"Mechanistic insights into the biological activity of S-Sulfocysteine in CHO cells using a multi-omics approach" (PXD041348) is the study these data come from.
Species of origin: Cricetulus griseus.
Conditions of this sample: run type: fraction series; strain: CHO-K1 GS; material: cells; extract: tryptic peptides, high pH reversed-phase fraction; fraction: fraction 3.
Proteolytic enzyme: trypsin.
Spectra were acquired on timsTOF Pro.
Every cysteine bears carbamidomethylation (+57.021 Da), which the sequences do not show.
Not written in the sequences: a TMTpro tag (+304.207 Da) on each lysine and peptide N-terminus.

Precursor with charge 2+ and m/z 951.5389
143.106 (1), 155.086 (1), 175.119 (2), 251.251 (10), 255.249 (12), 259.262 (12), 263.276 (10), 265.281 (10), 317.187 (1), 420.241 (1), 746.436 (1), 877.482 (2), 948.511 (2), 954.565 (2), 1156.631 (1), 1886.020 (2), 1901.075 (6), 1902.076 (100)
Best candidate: DLNVMAPGLTIQAVR [strong, 90%]
Share of listed intensity explained: 63%
Cleavages seen: 5 of 14
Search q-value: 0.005
Measured neutral mass: 1901.063 Da
Order taken from the database: L2-V4, P7-V14
Annotated peaks: 175.119 is y1; 420.241 is b1; 746.436 is b4; 877.482 is b5; 948.511 is b6; 954.565 is y9; 1156.631 is y11; 1902.076 is parent